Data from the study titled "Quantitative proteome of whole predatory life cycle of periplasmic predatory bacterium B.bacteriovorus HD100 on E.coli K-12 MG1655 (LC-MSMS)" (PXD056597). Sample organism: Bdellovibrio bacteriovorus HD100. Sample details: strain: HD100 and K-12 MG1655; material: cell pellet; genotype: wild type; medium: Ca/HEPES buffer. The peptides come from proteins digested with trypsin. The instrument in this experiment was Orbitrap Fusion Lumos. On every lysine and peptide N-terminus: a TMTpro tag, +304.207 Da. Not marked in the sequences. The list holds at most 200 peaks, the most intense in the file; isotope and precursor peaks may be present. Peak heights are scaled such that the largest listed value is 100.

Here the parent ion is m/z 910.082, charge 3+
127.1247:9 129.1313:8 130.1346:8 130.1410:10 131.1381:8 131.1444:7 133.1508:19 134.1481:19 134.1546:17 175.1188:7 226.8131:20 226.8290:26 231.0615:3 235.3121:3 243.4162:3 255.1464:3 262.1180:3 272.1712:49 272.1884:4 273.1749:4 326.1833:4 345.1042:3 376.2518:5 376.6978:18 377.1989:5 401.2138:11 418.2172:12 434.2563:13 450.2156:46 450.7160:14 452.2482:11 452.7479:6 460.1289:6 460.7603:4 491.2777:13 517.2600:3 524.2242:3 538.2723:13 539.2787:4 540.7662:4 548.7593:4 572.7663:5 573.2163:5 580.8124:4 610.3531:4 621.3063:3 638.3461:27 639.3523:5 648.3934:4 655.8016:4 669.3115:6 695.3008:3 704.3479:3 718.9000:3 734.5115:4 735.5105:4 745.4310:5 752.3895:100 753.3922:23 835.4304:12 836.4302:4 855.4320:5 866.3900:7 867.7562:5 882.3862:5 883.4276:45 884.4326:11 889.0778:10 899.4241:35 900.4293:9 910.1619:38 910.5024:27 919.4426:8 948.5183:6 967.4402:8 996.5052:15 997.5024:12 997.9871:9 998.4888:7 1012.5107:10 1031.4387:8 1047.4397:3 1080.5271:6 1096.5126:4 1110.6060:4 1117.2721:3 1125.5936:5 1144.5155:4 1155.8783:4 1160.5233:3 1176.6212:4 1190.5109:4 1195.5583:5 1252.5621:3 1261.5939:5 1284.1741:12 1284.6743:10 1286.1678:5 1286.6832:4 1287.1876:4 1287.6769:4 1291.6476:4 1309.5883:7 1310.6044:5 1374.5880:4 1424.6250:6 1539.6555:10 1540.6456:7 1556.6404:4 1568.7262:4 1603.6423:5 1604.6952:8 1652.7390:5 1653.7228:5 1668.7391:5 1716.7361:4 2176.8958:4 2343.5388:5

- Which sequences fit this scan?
  EGFNM[Oxidation]ILDDGGDLTNM[Oxidation]MHEPR
Match probability: 0.98

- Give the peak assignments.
  175.1188 = y1, 272.1712 = y2, 401.2138 = y3, 538.2723 = y4, 669.3115 = y5, 1031.4387 = y8, 1144.5155 = y9, 572.7663 = y9^2, 1603.6423 = y14, 1716.7361 = y15, 434.2563 = b1, 491.2777 = b2, 638.3461 = b3, 752.3895 = b4, 899.4241 = b5, 1012.5107 = b6, 1125.5936 = b7, 255.1464 = y2-NH3, 866.3900 = y7-CH4SO, 967.4402 = y8-CH4SO, 1080.5271 = y9-CH4SO, 540.7662 = y9-CH4SO^2, 1195.5583 = y10-CH4SO, 1309.5883 = y12-CH4SO, 1424.6250 = y13-CH4SO, 1539.6555 = y14-CH4SO, 1652.7390 = y15-CH4SO, 835.4304 = b5-CH4SO, 1176.6212 = b8-CH4SO, 1291.6476 = b9-CH4SO, 610.3531 = a3, 345.1042 = internal-DDGG, 127.1247 = reporter, 129.1313 = reporter, 130.1346 = reporter, 130.1410 = reporter, 131.1381 = reporter, 131.1444 = reporter, 133.1508 = reporter, 134.1481 = reporter, 134.1546 = reporter, 273.1749 = y2 isotope, 539.2787 = y4 isotope, 639.3523 = b3 isotope, 753.3922 = b4 isotope, 836.4302 = b5-CH4SO isotope, 900.4293 = b5 isotope, 1540.6456 = y14-CH4SO isotope

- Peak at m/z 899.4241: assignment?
  Peak m/z 899.4241 -> b5: the first 5 residues (EGFNM), charge 1+.

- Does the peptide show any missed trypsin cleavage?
  None.

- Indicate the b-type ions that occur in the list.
  b1, b2, b3, b4, b5, b6 and b7.